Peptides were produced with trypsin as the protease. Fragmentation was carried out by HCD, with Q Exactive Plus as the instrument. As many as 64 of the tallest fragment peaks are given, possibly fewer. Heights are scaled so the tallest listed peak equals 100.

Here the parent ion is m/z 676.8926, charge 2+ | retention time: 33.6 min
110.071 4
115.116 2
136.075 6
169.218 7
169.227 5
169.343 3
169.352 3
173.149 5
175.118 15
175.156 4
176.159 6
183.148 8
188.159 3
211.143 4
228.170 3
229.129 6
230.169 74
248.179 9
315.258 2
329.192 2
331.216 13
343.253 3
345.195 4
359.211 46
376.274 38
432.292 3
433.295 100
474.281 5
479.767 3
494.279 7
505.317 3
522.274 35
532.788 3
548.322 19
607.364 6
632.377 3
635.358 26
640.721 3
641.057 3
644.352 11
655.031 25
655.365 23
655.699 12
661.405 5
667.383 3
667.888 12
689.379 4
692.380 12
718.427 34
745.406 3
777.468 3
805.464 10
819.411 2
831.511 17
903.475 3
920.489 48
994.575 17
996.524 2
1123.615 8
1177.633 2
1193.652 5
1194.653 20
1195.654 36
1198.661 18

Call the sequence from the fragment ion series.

The neutral mass is 1351.771 Da for the 2+ precursor at m/z 676.8926.

In the y series, reading runs from the C-terminus and begins at water plus a proton (19.018):
y1 376.274: +357.256 = K(+229.16)
y2 433.295: +57.021 = G
y3 548.322: +115.027 = D
y4 661.405: +113.083 = L/I
y5 718.427: +57.022 = G
y6 831.511: +113.084 = L/I
y7 994.575: +163.064 = Y
Subtract the last y ion from the whole peptide (MH+): 358.20 = E with the terminal +229.16

Start at 1.007 (a proton) and follow the b series from the N-terminus:
b1 359.211: +358.204 = E with the terminal +229.16
b2 522.274: +163.063 = Y
b3 635.358: +113.084 = L/I
b4 692.380: +57.022 = G
b5 805.464: +113.084 = L/I
b6 920.489: +115.025 = D
Difference between MH+ less water and the last b ion: 414.28 = a gap, perhaps G + K(+229.16)

The matching peptide is [TMT6plex]-EYLGLDGK[TMT6plex]; 1351.775 Da is its calculated mass. The steps do not tell L from I, so the letters chosen there are not shown by the ladders.

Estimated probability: 99%
Annotated peaks:
- 433.295: y2
- 230.169: cleaved tag
- 920.489: b6
- 359.211: b1
- 376.274: y1
- 522.274: b2
- 718.427: y5
- 635.358: b3
- 548.322: y3
- 831.511: y6
- 994.575: y7
- 331.216: a1
- 667.888: prec-H2O^2
- 692.380: b4
- 805.464: b5
- 494.279: a2
- 136.075: immonium Y
- 607.364: a3
- 661.405: y4
- 777.468: a5